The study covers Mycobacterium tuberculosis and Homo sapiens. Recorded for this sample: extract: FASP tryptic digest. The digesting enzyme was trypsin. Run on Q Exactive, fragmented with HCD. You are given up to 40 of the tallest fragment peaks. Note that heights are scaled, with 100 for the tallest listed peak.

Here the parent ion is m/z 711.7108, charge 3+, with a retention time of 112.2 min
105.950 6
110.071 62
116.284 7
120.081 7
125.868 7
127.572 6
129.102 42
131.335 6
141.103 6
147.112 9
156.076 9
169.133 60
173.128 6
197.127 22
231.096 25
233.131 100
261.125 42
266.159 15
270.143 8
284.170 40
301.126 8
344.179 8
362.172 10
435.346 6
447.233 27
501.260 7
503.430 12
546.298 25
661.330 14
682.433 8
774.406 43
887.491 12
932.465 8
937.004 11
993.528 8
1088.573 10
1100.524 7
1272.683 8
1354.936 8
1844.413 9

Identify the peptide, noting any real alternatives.
M(+15.99)LTELEKALNSIIDVYHK
Assignment confidence: 99%

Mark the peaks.
233.13 -> a2, 110.07 -> imm(H), 774.41 -> y6, 129.10 -> y1-H2O, 261.13 -> b2, 284.17 -> y2, 447.23 -> y3, 231.10 -> TE internal, 546.30 -> y4, 197.13 -> b2-CH4SO, 266.16 -> y2-H2O, 661.33 -> y5, 887.49 -> y7, 937.00 -> y16 2+, 362.17 -> b3, 1088.57 -> y9, 147.11 -> y1, 301.13 -> YH internal, 993.53 -> y17 2+, 344.18 -> LTE internal, 932.47 -> b8, 1272.68 -> y11

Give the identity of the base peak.
m/z 233.131 is identified as a2, representing the first 2 residues (ML), charge 1+, minus CO.

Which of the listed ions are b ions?
b2, b3 and b8.

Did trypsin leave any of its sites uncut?
Missed sites: 1, after K7.

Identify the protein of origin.
Protein S100-A8 (S100A8, P05109, Homo sapiens), residues 1 to 18.